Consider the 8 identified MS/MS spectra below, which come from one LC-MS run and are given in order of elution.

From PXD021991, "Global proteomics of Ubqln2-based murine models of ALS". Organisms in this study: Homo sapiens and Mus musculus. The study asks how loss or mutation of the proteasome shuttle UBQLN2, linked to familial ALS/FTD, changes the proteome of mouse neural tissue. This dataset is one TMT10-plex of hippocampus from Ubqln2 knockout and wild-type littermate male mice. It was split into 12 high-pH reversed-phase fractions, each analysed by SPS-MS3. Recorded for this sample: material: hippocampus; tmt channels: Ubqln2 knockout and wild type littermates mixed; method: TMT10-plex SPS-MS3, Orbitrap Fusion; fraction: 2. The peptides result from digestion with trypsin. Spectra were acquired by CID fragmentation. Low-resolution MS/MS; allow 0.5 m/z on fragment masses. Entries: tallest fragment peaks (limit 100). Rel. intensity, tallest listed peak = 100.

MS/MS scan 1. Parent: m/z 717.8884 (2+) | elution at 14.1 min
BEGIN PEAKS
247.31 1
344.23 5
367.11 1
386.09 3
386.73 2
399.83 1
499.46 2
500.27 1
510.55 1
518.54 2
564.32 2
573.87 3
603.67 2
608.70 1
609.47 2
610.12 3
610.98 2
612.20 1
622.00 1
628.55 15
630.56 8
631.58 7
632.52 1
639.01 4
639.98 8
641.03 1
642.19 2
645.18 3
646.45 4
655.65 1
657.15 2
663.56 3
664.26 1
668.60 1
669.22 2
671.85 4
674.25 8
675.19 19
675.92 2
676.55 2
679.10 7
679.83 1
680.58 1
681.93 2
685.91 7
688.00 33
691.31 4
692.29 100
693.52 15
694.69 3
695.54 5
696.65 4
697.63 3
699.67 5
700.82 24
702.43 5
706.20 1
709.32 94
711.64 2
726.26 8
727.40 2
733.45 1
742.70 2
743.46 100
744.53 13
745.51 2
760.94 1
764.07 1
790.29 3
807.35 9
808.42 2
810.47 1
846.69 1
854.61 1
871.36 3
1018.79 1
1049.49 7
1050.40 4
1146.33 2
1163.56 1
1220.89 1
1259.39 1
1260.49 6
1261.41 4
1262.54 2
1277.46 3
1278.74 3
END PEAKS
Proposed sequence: [TMT6plex]-RLEDQFQNR
Match confidence: 0.99
Alternative assignments: none
Modified residues: a TMT 6/10/11-plex tag on the N-terminus | Protein match: Receptor-type tyrosine-protein phosphatase N2 (Ptprn2, P80560) | Taxon: Mus musculus | Order taken from the database: L2-E3, F6-N8
Labelled peaks:
* 692.29 = y5
* 807.35 = y6
* 1049.49 = y8
* 628.55 = b3
* 743.46 = b4
* 871.36 = b5
* 1260.49 = b8
* 675.19 = y5-NH3
* 790.29 = y6-NH3
* 726.26 = b4-NH3
* 709.32 = precursor-H2O^2+
* 727.40 = b4-NH3 iso1
* 744.53 = b4 iso1
* 808.42 = y6 iso1
* 1050.40 = y8 iso1
* 1261.41 = b8 iso1

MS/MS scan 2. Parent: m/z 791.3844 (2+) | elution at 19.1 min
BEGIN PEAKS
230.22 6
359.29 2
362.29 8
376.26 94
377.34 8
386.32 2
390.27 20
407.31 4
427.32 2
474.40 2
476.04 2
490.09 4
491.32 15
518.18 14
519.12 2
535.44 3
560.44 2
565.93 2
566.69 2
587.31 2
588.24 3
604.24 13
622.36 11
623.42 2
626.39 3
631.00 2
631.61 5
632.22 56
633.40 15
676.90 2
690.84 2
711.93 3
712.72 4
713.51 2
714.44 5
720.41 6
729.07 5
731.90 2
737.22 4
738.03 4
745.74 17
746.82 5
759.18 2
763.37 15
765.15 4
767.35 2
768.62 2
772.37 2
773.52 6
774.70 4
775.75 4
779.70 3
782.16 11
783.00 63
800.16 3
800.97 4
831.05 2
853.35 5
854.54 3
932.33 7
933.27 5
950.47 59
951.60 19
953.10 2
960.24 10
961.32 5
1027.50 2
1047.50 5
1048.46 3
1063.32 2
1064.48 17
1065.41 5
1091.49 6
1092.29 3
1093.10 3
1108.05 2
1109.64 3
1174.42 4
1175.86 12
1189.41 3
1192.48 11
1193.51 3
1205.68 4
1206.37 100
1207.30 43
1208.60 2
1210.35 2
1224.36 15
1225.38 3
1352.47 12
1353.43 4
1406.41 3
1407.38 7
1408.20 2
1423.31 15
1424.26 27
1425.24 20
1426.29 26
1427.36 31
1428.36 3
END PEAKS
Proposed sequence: [TMT6plex]-C[Carbamidomethyl]QNPAC[Carbamidomethyl]MDK[TMT6plex]
Match confidence: 0.99
Alternative assignments: none
Modified residues: a TMT 6/10/11-plex tag on the N-terminus, carbamidomethylation on C1, carbamidomethylation on C6 and a TMT 6/10/11-plex tag on K9 | Protein match: Pleckstrin homology domain containing, family G (with RhoGef domain) member 5 (Plekhg5, A0A5F8MPI8) | Taxon: Mus musculus | Order taken from the database: A5-C6
Labelled peaks:
* 376.26 = y1
* 491.32 = y2
* 622.36 = y3
* 853.35 = y5
* 950.47 = y6
* 1064.48 = y7
* 1192.48 = y8
* 390.27 = b1
* 518.18 = b2
* 632.22 = b3
* 1091.49 = b7
* 1206.37 = b8
* 359.29 = y1-NH3
* 1047.50 = y7-NH3
* 1189.41 = b8-NH3
* 362.29 = a1
* 604.24 = a3
* 377.34 = y1 iso1
* 519.12 = b2 iso1
* 623.42 = y3 iso1
* 633.40 = b3 iso1
* 854.54 = y5 iso1
* 951.60 = y6 iso1
* 1048.46 = y7-NH3 iso1
* 1065.41 = y7 iso1
* 1092.29 = b7 iso1
* 1193.51 = y8 iso1
* 1207.30 = b8 iso1

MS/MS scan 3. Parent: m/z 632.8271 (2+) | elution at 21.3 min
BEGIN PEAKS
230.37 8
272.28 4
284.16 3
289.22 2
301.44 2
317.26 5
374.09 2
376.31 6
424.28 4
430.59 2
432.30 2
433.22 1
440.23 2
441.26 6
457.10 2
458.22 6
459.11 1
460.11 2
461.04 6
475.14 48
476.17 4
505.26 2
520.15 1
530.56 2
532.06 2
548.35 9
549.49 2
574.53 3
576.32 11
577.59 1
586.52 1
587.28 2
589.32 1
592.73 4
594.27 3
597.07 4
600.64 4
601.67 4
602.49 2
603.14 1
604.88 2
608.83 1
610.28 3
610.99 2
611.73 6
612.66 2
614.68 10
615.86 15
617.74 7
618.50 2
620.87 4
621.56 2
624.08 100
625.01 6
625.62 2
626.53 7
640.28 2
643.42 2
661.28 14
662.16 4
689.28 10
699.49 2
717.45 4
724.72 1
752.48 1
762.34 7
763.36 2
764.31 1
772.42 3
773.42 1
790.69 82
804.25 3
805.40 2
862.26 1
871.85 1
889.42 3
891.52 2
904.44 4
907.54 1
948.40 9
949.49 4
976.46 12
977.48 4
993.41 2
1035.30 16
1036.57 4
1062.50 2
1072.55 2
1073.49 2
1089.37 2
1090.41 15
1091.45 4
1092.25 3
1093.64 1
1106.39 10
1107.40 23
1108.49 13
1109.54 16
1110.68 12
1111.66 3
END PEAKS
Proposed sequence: [TMT6plex]-SGSSLEWNR
Match confidence: 0.99
Alternative assignments: none
Modified residues: a TMT 6/10/11-plex tag on the N-terminus | Protein match: Protein TANC1 (Tanc1, Q0VGY8) | Taxon: Mus musculus | Order taken from the database: G2-S3
Labelled peaks:
* 475.14 = y3
* 717.45 = y5
* 804.25 = y6
* 948.40 = y8
* 317.26 = b1
* 548.35 = b4
* 661.28 = b5
* 976.46 = b7
* 1090.41 = b8
* 458.22 = y3-NH3
* 587.28 = y4-NH3
* 772.42 = b6-H2O
* 1072.55 = b8-H2O
* 762.34 = a6
* 624.08 = precursor-H2O^2+
* 459.11 = y3-NH3 iso1
* 476.17 = y3 iso1
* 549.49 = b4 iso1
* 662.16 = b5 iso1
* 773.42 = b6-H2O iso1
* 949.49 = y8 iso1
* 977.48 = b7 iso1
* 1091.45 = b8 iso1

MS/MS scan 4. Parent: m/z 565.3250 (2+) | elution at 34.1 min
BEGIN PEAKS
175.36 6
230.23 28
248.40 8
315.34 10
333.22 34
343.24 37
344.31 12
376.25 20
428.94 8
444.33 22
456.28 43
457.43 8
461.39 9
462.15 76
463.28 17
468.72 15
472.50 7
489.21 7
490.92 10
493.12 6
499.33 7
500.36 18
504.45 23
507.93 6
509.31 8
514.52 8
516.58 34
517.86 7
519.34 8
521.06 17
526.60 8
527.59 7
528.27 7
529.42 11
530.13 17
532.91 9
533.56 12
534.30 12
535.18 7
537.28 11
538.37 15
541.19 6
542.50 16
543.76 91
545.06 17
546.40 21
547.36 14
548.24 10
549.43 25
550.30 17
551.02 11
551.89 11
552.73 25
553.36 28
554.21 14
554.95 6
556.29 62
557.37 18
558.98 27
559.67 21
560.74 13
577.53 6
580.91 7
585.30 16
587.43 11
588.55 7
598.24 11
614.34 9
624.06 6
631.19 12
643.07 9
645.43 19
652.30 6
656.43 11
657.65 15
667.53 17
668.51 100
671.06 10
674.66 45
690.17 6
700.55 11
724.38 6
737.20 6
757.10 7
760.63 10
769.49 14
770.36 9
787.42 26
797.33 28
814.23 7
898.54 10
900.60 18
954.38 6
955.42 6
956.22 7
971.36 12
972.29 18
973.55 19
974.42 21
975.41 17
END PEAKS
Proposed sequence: [TMT6plex]-LLPDETGR
Match confidence: 0.99
Alternative assignments: none
Modified residues: a TMT 6/10/11-plex tag on the N-terminus | Protein match: Coilin (Coil, Q5SU73) | Taxon: Mus musculus | Order taken from the database: none
Labelled peaks:
* 333.22 = y3
* 462.15 = y4
* 787.42 = y7
* 343.24 = b1
* 456.28 = b2
* 553.36 = b3
* 668.51 = b4
* 898.54 = b6
* 955.42 = b7
* 315.34 = a1
* 556.29 = precursor-H2O^2+
* 457.43 = b2 iso1
* 463.28 = y4 iso1

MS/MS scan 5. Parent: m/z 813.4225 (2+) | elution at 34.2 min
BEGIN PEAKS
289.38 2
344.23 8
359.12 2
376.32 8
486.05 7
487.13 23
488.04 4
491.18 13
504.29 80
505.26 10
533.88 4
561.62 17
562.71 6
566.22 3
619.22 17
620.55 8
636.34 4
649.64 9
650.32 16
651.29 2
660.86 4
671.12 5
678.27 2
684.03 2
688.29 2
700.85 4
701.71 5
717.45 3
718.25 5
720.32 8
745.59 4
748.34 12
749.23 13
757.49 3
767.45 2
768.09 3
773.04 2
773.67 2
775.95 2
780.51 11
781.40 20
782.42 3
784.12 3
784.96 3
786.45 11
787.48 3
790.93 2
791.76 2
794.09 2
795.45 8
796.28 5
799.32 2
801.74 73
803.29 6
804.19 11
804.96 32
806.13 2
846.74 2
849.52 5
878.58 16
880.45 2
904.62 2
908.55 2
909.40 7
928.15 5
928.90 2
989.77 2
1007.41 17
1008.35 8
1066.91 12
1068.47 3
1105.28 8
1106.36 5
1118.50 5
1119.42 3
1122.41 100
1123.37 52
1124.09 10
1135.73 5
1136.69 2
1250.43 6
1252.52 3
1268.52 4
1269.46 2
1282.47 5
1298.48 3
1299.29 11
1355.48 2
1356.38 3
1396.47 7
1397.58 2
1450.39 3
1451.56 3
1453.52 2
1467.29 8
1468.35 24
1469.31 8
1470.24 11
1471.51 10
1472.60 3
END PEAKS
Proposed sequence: [TMT6plex]-NFQEC[Carbamidomethyl]VDQK[TMT6plex]
Match confidence: 0.99
Alternative assignments: none
Modified residues: a TMT 6/10/11-plex tag on the N-terminus, carbamidomethylation on C5 and a TMT 6/10/11-plex tag on K9 | Order taken from the database: Q3-E4, V6-D7
Labelled peaks:
* 376.32 = y1
* 504.29 = y2
* 718.25 = y4
* 1282.47 = y8
* 344.23 = b1
* 491.18 = b2
* 748.34 = b4
* 1122.41 = b7
* 1250.43 = b8
* 359.12 = y1-NH3
* 487.13 = y2-NH3
* 1118.50 = y7-NH3
* 720.32 = a4
* 619.22 = b3 or y3
* 1007.41 = y6 or b6
* 804.19 = precursor-H2O^2+
* 488.04 = y2-NH3 iso1
* 505.26 = y2 iso1
* 1119.42 = y7-NH3 iso1
* 1123.37 = b7 iso1

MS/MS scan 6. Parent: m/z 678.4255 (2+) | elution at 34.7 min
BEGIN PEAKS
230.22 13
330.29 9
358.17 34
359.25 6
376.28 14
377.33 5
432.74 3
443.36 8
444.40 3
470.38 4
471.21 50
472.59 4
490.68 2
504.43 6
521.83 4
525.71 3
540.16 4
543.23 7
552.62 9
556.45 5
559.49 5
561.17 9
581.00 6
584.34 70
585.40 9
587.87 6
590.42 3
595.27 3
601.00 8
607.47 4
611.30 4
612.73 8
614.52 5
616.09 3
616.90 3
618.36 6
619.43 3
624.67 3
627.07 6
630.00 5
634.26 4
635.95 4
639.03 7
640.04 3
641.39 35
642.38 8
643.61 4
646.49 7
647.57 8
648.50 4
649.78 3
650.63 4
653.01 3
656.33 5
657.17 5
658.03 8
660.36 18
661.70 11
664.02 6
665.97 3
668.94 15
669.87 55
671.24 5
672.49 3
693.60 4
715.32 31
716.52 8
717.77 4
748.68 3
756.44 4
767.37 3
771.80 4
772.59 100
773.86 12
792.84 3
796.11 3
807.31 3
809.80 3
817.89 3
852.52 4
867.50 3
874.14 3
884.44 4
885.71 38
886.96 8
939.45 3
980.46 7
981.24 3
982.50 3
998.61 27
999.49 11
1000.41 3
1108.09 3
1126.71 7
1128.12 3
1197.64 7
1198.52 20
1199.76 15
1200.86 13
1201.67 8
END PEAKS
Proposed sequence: [TMT6plex]-QLIGPGGQK[TMT6plex]
Match confidence: 0.99
Alternative assignments: none
Modified residues: a TMT 6/10/11-plex tag on the N-terminus and a TMT 6/10/11-plex tag on K9 | Protein match: Centriolar and ciliogenesis-associated protein HYLS1 (Hyls1, Q9CXX0) | Taxon: Mus musculus | Order taken from the database: none
Labelled peaks:
* 376.28 = y1
* 504.43 = y2
* 561.17 = y3
* 618.36 = y4
* 715.32 = y5
* 772.59 = y6
* 885.71 = y7
* 998.61 = y8
* 358.17 = b1
* 471.21 = b2
* 584.34 = b3
* 641.39 = b4
* 852.52 = b7
* 980.46 = b8
* 330.29 = a1
* 556.45 = a3
* 669.87 = precursor-H2O^2+
* 585.40 = b3 iso1
* 619.43 = y4 iso1
* 642.38 = b4 iso1
* 716.52 = y5 iso1
* 999.49 = y8 iso1

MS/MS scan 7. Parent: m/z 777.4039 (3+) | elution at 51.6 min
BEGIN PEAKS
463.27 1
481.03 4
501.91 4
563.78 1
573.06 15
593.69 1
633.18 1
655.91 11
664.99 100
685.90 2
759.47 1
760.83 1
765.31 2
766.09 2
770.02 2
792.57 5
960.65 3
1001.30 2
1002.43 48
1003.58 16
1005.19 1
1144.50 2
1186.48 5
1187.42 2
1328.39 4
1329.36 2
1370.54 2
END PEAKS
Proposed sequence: [TMT6plex]-M[Oxidation]GPSSSPIPSPSPSPTDSK[TMT6plex]
Match confidence: 0.90
Alternative assignments: none
Modified residues: a TMT 6/10/11-plex tag on the N-terminus, oxidation on M1 and a TMT 6/10/11-plex tag on K19 | Protein match: Protein kinase C gamma type (Prkcg, P63318) | Taxon: Mus musculus | Order taken from the database: M1-S6, P7-I8, P9-S10, P11-S12, P13-K19
Labelled peaks:
* 960.65 = y7
* 481.03 = y7^2+
* 1144.50 = y9
* 573.06 = y9^2+
* 1328.39 = y11
* 664.99 = y11^2+
* 770.02 = y13^2+
* 1002.43 = b8
* 501.91 = b8^2+
* 1186.48 = b10
* 1370.54 = b12
* 655.91 = y11-H2O^2+
* 1003.58 = b8 iso1
* 1187.42 = b10 iso1
* 1329.36 = y11 iso1

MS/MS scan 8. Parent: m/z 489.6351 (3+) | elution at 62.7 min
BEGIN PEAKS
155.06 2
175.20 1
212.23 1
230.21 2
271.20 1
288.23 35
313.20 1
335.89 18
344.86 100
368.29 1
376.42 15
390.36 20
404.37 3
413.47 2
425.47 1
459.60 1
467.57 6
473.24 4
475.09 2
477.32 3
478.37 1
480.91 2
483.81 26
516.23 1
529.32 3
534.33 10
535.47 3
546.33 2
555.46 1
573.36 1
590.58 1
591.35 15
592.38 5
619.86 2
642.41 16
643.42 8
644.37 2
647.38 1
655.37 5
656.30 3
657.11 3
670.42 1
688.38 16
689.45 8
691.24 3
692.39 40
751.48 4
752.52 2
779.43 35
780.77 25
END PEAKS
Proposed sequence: [TMT6plex]-WLLHPGGTK[TMT6plex]
Match confidence: 0.99
Alternative assignments: none
Modified residues: a TMT 6/10/11-plex tag on the N-terminus and a TMT 6/10/11-plex tag on K9 | Order taken from the database: W1-L2
Labelled peaks:
* 376.42 = y1
* 477.32 = y2
* 534.33 = y3
* 591.35 = y4
* 688.38 = y5
* 344.86 = y5^2+
* 413.47 = y6^2+
* 529.32 = b2
* 642.41 = b3
* 779.43 = b4
* 390.36 = b4^2+
* 335.89 = y5-H2O^2+
* 404.37 = y6-H2O^2+
* 483.81 = precursor-H2O^3+
* 478.37 = y2 iso1
* 535.47 = y3 iso1
* 592.38 = y4 iso1
* 643.42 = b3 iso1
* 689.45 = y5 iso1